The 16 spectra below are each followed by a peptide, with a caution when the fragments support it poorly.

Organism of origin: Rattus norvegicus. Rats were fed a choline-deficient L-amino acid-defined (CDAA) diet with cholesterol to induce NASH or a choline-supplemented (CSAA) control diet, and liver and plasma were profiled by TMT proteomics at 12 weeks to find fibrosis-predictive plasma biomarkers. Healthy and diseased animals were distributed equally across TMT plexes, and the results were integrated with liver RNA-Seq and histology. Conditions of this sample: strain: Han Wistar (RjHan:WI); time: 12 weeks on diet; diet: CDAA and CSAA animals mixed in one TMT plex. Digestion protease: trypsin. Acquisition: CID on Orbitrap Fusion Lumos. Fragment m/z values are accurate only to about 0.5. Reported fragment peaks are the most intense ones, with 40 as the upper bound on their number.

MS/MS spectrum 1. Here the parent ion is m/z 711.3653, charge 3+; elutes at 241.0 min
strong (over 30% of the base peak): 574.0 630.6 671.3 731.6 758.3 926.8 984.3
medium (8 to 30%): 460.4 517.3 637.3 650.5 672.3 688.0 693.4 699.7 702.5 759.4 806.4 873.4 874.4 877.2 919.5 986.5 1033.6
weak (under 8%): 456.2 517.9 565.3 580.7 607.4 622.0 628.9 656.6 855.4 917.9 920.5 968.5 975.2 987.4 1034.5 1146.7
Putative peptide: (+229.16)-DGSGFLINLIDSPGHVDF, firm, 99%
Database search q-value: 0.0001
Fragment ions: 517.3 (y4); 671.3 (y6); 758.3 (y7); 873.4 (y8); 986.5 (y9); 607.4 (y11++); 693.4 (b5); 806.4 (b6); 919.5 (b7); 460.4 (b7++); 1033.6 (b8); 1146.7 (b9); 574.0 (b9++); 630.6 (b10++); 688.0 (b11++); 731.6 (b12++); 877.2 (b15++); 926.8 (b16++); 984.3 (b17++); 855.4 (y8-H2O); 968.5 (y9-H2O); 672.3 (y6 M+1); 759.4 (y7 M+1); 874.4 (y8 M+1); 920.5 (b7 M+1); 987.4 (y9 M+1); 1034.5 (b8 M+1)

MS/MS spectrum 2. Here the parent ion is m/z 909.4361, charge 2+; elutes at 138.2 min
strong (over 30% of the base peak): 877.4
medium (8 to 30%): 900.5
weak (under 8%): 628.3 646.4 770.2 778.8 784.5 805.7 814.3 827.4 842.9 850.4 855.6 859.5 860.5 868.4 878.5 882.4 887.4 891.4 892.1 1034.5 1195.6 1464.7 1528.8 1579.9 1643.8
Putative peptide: (+229.16)-LVQDVANNTNEEAGD, tentative, 60%
Fragment ions: 784.5 (b5); 855.6 (b6); 827.4 (a6); 900.5 (p-H2O++)

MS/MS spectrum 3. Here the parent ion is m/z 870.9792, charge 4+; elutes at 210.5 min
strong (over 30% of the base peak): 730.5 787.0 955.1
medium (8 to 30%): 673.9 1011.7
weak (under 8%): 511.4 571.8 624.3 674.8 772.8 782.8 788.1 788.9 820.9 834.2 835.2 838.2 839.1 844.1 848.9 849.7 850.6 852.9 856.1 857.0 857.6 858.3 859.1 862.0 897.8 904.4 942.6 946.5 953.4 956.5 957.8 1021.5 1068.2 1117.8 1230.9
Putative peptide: (+229.16)-HIADLAGNPEVILPVPAFNVIN(+0.98)GGSHAGNK(+229.16), fair, 65% / (+229.16)-HIADLAGNPEVILPVPAFN(+0.98)VINGGSHAGNK(+229.16), speculative, 15% / (+229.16)-HIADLAGNPEVILPVPAFNVINGGSHAGN(+0.98)K(+229.16), speculative, 5%
Localization is not certain.
Fragment ions, assuming the first: 956.5 (y8); 857.0 (y15++); 955.1 (y17++); 1011.7 (y18++); 1068.2 (y19++); 1117.8 (y20++); 1230.9 (y22++); 1021.5 (b8); 673.9 (b11++); 730.5 (b12++); 787.0 (b13++)

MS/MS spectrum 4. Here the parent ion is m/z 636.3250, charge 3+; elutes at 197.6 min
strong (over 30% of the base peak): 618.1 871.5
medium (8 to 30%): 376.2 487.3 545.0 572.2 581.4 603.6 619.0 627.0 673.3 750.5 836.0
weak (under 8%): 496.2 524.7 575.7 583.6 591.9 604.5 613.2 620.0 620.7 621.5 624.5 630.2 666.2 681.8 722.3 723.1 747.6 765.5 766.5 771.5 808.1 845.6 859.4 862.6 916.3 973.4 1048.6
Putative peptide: (+229.16)-IIVDTYGGWGAHGGGAF, firm, 99%
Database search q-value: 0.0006
Fragment ions: 545.0 (y6); 673.3 (y8); 859.4 (y9); 916.3 (y10); 973.4 (y11); 487.3 (y11++); 771.5 (b5); 1048.6 (b8); 618.1 (b9++); 750.5 (b12++); 836.0 (b15++); 871.5 (b16++)

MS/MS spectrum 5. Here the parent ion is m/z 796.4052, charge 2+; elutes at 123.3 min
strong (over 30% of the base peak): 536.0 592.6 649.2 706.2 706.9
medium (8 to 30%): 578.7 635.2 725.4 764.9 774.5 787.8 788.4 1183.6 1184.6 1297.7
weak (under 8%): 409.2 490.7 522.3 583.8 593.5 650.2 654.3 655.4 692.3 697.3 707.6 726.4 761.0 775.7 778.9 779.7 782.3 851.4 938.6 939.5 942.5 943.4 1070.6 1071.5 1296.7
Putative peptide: (+229.16)-HSSLAGC(+57.02)QIINY, firm, 99%
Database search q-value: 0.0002
Fragment ions: 409.2 (y3); 522.3 (y4); 938.6 (y8); 654.3 (b4); 725.4 (b5); 942.5 (b7); 1070.6 (b8); 536.0 (b8++); 1183.6 (b9); 592.6 (b9++); 1296.7 (b10); 649.2 (b10++); 706.2 (b11++); 943.4 (b7 M+1); 1071.5 (b8 M+1)

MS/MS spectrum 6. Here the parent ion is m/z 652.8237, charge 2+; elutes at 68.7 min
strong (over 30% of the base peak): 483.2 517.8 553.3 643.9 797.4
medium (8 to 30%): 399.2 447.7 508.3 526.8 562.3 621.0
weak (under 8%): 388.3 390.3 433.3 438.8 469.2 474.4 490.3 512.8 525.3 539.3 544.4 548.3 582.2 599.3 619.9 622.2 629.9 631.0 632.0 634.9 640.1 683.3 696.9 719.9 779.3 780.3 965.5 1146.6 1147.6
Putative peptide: (+229.16)-SAHGTNPASAY, firm, 99%
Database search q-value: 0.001
Fragment ions: 508.3 (y5); 388.3 (b2); 525.3 (b3); 683.3 (b5); 797.4 (b6); 399.2 (b6++); 447.7 (b7++); 965.5 (b8); 483.2 (b8++); 526.8 (b9++); 562.3 (b10++); 779.3 (b6-H2O); 517.8 (b9-H2O++); 553.3 (b10-H2O++); 643.9 (p-H2O++)

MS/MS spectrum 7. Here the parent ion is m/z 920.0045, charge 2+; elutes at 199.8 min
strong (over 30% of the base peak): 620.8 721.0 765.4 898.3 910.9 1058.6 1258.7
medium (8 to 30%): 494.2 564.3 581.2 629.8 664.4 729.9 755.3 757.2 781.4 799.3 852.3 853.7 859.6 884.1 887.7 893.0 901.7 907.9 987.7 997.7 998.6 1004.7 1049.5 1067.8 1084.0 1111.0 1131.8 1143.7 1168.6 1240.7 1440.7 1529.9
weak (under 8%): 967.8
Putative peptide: (+229.16)-QVTITGSAASISLAQY, good, 90%
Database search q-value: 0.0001
Fragment ions: 494.2 (y4); 581.2 (y5); 781.4 (y7); 852.3 (y8); 1168.6 (y12); 1058.6 (b9); 1258.7 (b11); 1529.9 (b14); 564.3 (y5-NH3); 1049.5 (y11-H2O); 755.3 (b5-NH3); 1240.7 (b11-H2O); 1440.7 (b13-H2O); 910.9 (p-H2O++)

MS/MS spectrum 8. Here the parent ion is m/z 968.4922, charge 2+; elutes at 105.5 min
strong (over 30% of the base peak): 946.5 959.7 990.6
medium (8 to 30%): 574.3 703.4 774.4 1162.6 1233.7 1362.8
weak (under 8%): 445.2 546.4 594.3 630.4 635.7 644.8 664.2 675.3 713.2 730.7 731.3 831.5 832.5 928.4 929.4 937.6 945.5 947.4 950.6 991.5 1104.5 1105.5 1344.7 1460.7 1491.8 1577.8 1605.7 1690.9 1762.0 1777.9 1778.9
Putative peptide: (+229.16)-TNEEAGDGTTTATVLAR, firm, 99%
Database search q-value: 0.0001
Fragment ions: 630.4 (y6); 731.3 (y7); 832.5 (y8); 990.6 (y10); 1162.6 (y12); 1233.7 (y13); 1362.8 (y14); 1491.8 (y15); 1605.7 (y16); 445.2 (b2); 574.3 (b3); 703.4 (b4); 774.4 (b5); 831.5 (b6); 946.5 (b7); 1104.5 (b9); 1577.8 (b14); 1690.9 (b15); 1762.0 (b16); 1344.7 (y14-H2O); 928.4 (b7-H2O); 1460.7 (b13-H2O); 546.4 (a3); 675.3 (a4); 959.7 (p-H2O++); 947.4 (b7 M+1); 991.5 (y10 M+1); 1105.5 (b9 M+1)

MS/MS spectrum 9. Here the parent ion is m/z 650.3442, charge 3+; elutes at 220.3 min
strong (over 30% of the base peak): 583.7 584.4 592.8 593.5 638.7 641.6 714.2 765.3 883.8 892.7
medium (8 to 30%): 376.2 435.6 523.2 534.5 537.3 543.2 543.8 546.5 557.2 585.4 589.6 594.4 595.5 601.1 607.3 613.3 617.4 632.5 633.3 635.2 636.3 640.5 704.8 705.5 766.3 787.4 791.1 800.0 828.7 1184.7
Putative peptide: (+229.16)-AAVAASGLNTVLEGDGQF, tentative, 60%
Fragment ions: 523.2 (y5); 765.3 (y7); 613.3 (b5); 543.2 (b10++); 1184.7 (b11); 592.8 (b11++); 714.2 (b13++); 800.0 (b15++); 828.7 (b16++); 892.7 (b17++); 635.2 (y6-NH3); 534.5 (b10-H2O++); 583.7 (b11-H2O++); 640.5 (b12-H2O++); 791.1 (b15-H2O++); 883.8 (b17-H2O++); 766.3 (y7 M+1)

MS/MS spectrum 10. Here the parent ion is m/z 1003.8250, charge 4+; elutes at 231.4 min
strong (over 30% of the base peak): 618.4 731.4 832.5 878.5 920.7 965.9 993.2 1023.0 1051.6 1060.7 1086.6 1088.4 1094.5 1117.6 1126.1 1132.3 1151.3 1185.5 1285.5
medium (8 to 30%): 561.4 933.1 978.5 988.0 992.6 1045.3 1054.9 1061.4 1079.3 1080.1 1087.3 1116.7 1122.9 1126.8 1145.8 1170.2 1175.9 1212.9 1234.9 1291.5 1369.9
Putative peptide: (+229.16)-TFVSITPAEVGVLVGK(+229.16)DRSSFFVNGLTLGGQK(+229.16) isolated at M+1, good, 90% / (+229.16)-TFVSITPAEVGVLVGK(+229.16)DRSSFFVN(+0.98)GLTLGGQK(+229.16), speculative, 10%
The 1 Da shift has two readings: isotope or deamidation.
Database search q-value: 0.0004
Fragment ions, assuming the first: 561.4 (y3); 618.4 (y4); 731.4 (y5); 832.5 (y6); 1116.7 (y9); 920.7 (y15++); 978.5 (y16++); 1185.5 (y18++); 1234.9 (y19++); 1291.5 (y20++); 1045.3 (y26+++); 1079.3 (y27+++); 1145.8 (y29+++); 878.5 (b6); 1086.6 (b17++); 933.1 (b22+++); 965.9 (b23+++); 1023.0 (b25+++); 1060.7 (b26+++); 1094.5 (b27+++); 1132.3 (b28+++); 1151.3 (b29+++); 1170.2 (b30+++); 1212.9 (b31+++)

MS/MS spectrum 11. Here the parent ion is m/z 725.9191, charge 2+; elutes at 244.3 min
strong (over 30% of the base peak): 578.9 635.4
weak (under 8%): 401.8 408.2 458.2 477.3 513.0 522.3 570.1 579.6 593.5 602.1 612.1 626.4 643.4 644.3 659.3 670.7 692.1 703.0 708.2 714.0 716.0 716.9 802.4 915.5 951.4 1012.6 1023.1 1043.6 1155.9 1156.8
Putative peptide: (+229.16)-TLAESALQLLY, good, 90%
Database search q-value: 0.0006
Fragment ions: 408.2 (y3); 644.3 (b4); 802.4 (b6); 915.5 (b7); 1043.6 (b8); 1156.8 (b9); 626.4 (b4-H2O); 716.9 (p-H2O++)

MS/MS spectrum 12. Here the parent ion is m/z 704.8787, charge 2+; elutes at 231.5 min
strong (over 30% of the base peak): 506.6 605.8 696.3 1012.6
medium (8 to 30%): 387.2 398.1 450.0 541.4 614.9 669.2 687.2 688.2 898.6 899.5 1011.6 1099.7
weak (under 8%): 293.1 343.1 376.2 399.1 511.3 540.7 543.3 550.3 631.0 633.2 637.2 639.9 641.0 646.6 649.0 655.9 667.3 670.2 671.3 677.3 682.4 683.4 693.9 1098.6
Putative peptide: (+229.16)-QALQDLLSEY, fair, 70%
Fragment ions: 398.1 (y3); 511.3 (y4); 898.6 (b6); 1011.6 (b7); 1098.6 (b8); 293.1 (y2-H2O); 696.3 (p-H2O++); 399.1 (y3 M+1)

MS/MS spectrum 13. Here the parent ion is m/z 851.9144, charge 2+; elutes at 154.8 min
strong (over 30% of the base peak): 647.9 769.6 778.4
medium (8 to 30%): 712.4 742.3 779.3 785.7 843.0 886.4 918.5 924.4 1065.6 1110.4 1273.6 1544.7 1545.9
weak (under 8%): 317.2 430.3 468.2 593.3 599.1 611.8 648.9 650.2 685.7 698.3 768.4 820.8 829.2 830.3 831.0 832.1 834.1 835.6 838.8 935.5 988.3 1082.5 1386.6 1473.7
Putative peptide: (+229.16)-SIYGERFPDENF, firm, 99%
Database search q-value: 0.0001
Fragment ions: 768.4 (y6); 924.4 (y7); 1110.4 (y9); 1273.6 (y10); 1386.6 (y11); 317.2 (b1); 430.3 (b2); 593.3 (b3); 650.2 (b4); 779.3 (b5); 935.5 (b6); 468.2 (b6++); 1082.5 (b7); 647.9 (b9++); 712.4 (b10++); 769.6 (b11++); 918.5 (b6-NH3); 1065.6 (b7-NH3); 843.0 (p-H2O++)

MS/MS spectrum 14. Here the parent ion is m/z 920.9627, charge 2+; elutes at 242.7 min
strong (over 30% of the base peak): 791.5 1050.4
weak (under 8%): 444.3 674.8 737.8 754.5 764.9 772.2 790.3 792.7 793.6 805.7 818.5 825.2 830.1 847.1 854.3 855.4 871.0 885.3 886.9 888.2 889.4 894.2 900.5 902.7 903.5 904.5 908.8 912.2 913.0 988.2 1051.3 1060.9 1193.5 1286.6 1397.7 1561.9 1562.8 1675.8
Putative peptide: (+229.16)-TISFIPPDGEFELM(+15.99), fair, 65%
Fragment ions: 1050.4 (y9); 1397.7 (y12); 444.3 (b2); 791.5 (b5); 1286.6 (b10); 1562.8 (b12); 1675.8 (b13); 792.7 (b5 M+1); 1051.3 (y9 M+1)

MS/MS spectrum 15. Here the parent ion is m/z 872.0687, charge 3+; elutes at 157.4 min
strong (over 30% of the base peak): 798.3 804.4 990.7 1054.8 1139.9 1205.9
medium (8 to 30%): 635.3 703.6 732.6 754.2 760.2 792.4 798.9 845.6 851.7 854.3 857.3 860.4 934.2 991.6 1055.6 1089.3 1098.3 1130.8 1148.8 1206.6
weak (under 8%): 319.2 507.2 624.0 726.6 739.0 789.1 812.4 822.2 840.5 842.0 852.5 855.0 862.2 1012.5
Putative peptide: (+229.16)-IHLDDANESDHFENIQSTNW, firm, 99%
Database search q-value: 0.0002
Fragment ions: 319.2 (y2); 507.2 (y4); 635.3 (y5); 862.2 (y7); 739.0 (b11++); 812.4 (b12++); 934.2 (b14++); 990.7 (b15++); 1054.8 (b16++); 703.6 (b16+++); 1098.3 (b17++); 732.6 (b17+++); 1148.8 (b18++); 1205.9 (b19++); 1206.6 (b9-H2O); 1089.3 (b17-H2O++); 1139.9 (b18-H2O++)

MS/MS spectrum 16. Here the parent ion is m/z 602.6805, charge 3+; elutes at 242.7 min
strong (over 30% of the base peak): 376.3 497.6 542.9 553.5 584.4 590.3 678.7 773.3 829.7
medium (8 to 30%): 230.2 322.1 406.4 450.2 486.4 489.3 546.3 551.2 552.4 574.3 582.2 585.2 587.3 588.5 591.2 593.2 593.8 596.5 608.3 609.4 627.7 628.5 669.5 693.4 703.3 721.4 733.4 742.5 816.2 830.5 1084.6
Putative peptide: (+229.16)-VGQLLAC(+57.02)LIGTQFR isolated at M+1, firm, 99%
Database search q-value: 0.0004
Fragment ions: 322.1 (y2); 450.2 (y3); 551.2 (y4); 608.3 (y5); 721.4 (y6); 497.6 (y8++); 406.4 (b6++); 486.4 (b7++); 1084.6 (b8); 542.9 (b8++); 627.7 (b10++); 678.7 (b11++); 742.5 (b12++); 816.2 (b13++); 703.3 (y6-H2O); 669.5 (b11-H2O++); 733.4 (b12-H2O++); 590.3 (y10++ or b9-H2O++); 596.5 (p-H2O+++)